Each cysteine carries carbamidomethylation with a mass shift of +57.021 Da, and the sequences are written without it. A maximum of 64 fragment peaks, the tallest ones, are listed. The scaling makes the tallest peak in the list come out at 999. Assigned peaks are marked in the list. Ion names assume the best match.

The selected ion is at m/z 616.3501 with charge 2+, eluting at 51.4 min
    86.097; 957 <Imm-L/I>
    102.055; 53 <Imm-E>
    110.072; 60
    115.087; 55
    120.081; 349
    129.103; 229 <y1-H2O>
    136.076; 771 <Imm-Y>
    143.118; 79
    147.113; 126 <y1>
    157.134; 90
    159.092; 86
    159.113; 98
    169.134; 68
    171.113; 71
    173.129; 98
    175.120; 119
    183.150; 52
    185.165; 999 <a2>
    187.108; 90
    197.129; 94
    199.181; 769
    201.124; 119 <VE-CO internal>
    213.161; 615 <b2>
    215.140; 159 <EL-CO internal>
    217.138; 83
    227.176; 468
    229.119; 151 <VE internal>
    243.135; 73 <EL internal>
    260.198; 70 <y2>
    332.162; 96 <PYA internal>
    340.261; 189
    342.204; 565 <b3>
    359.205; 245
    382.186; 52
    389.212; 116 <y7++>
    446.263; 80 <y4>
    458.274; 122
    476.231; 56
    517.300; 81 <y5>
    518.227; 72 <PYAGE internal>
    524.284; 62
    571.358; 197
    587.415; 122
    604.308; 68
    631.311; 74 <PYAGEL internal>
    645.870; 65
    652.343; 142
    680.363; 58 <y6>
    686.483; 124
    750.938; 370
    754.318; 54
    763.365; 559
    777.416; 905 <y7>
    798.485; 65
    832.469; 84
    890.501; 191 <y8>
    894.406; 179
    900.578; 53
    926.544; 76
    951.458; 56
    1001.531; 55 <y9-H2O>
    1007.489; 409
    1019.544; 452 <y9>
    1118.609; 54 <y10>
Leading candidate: IVELPYAGELK 99%
Mods: none; Chemical formula: C58H94N12O17; Mass error: -0.3 ppm; Bond coverage: 9 of 10; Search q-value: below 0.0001; Precursor neutral mass: 1230.686 Da; Order not fixed by the main ion series: G8-E9

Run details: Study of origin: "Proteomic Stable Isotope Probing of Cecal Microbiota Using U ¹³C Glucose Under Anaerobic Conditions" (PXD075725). Recorded for this sample: organism: mouse cecal microbiota; treatment: 100% U-13C glucose labelling; medium: deoxygenated M9 medium with 0.3 g/L sodium thioglycolate; setting: anaerobic incubation. Digestion: trypsin. Instrument = Orbitrap Fusion Lumos; fragmentation = HCD.